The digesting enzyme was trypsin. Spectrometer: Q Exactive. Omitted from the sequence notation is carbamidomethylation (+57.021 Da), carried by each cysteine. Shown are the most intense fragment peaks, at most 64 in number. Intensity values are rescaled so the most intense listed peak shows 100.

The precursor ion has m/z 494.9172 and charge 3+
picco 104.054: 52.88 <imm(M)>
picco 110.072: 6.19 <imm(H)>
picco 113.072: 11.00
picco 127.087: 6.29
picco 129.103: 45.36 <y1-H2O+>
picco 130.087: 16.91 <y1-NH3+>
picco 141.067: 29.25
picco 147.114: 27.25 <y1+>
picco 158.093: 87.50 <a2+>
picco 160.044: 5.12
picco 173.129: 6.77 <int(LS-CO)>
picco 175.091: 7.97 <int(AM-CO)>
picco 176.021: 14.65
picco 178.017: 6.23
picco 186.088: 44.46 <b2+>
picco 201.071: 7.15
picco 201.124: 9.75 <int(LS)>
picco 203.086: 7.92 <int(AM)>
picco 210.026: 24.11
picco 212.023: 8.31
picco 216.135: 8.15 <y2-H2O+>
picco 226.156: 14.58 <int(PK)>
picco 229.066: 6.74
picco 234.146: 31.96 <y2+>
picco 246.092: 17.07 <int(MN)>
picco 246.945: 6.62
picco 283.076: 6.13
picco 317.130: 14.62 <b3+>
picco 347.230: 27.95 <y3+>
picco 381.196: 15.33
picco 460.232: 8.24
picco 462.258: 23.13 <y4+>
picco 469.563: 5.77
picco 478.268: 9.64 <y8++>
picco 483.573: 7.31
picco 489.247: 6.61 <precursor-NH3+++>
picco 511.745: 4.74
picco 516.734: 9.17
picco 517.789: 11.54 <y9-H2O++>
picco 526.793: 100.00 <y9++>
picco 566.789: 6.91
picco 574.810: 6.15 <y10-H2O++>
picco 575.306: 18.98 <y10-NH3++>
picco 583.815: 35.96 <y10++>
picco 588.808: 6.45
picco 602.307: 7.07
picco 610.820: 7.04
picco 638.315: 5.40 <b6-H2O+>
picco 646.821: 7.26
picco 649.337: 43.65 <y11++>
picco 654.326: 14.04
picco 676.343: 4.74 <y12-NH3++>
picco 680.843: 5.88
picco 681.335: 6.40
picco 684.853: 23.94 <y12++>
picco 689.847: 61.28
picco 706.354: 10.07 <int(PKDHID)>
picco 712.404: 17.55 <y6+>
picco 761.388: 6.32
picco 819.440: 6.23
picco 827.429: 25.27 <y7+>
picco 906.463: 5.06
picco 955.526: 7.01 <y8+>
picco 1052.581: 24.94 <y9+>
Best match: NAMNPKDHIDLSK (high)
Precursor error: +0.1 ppm | Matched intensity: 71% | Backbone bonds with an ion: 11 of 12 | Residues the ladder does not order: H8-I9